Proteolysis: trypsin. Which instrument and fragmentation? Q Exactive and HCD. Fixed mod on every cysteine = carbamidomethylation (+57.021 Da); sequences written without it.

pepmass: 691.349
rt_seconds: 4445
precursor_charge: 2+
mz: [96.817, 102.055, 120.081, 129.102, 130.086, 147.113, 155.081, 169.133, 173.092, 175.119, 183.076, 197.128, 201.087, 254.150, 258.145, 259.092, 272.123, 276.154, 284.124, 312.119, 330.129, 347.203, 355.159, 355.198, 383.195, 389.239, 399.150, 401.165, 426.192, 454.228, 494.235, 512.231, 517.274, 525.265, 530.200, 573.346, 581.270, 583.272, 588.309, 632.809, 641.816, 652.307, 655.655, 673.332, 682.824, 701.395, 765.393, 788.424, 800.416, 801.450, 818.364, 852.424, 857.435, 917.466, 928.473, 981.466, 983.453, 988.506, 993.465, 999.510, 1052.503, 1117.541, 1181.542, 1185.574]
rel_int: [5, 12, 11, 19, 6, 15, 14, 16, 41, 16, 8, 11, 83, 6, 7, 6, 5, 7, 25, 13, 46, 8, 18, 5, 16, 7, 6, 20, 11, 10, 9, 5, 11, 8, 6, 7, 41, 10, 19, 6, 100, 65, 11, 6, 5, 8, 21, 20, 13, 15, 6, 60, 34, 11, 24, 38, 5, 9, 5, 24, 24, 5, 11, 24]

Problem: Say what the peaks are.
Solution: 102.055 -> E immonium; 129.102 -> y1-H2O; 130.086 -> y1-NH3; 147.113 -> y1; 169.133 -> a2; 197.128 -> b2; 254.150 -> b3; 258.145 -> y2-H2O; 272.123 -> EAA internal; 276.154 -> y2; 284.124 -> PGE internal; 355.159 -> PGEA internal; 355.198 -> a4; 383.195 -> b4; 389.239 -> y3; 454.228 -> b5; 525.265 -> b6; 632.809 -> y13-H2O 2+; 641.816 -> y13 2+; 800.416 -> y7; 857.435 -> y8; 928.473 -> y9; 993.465 -> b11; 999.510 -> y10; 1185.574 -> y12

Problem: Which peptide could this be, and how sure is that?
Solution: VPGEAAGPNAELEK (prob. 99%)
Looks chimeric with: AEEAESLASM[Oxidation]TAR (2+, m/z 691.32): 175.119 -> y1; 201.087 -> b2; 330.129 -> b3; 347.203 -> y3; 401.165 -> b4; 581.270 -> y5; 652.307 -> y6; 765.393 -> y7; 852.424 -> y8; 981.466 -> y9; 1052.503 -> y10; 1181.542 -> y11